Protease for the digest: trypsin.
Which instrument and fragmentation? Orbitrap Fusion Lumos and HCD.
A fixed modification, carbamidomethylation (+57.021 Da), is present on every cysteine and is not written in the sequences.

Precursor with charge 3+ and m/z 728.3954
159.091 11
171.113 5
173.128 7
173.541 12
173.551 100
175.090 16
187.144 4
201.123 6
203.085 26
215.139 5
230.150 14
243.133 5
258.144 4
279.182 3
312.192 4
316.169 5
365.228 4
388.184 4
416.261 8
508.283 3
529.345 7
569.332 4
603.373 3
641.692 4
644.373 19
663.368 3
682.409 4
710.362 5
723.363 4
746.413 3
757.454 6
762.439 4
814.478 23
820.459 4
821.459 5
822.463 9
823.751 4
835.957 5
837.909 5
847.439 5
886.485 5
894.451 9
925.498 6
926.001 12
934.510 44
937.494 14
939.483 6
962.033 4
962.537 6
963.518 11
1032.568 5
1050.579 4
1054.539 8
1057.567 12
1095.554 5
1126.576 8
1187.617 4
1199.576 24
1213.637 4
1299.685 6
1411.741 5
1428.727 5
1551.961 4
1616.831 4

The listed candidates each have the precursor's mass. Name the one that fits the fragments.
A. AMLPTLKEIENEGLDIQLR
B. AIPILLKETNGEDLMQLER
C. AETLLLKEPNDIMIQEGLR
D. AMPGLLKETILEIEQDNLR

A = AMLPTLKEIENEGLDIQLR.

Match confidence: 0.99
Peak annotations:
* 175.090 = a2
* 203.085 = b2
* 312.192 = int(LPT)
* 316.169 = b3
* 416.261 = y3
* 529.345 = y4
* 569.332 = int(PTLKE)
* 644.373 = y5
* 682.409 = int(PTLKEI)
* 757.454 = y6
* 814.478 = y7
* 926.001 = y16-17(2+)
* 934.510 = y16(2+)
* 939.483 = b17-18(2+)
* 1057.567 = y9
* 1299.685 = y11
* 1428.727 = y12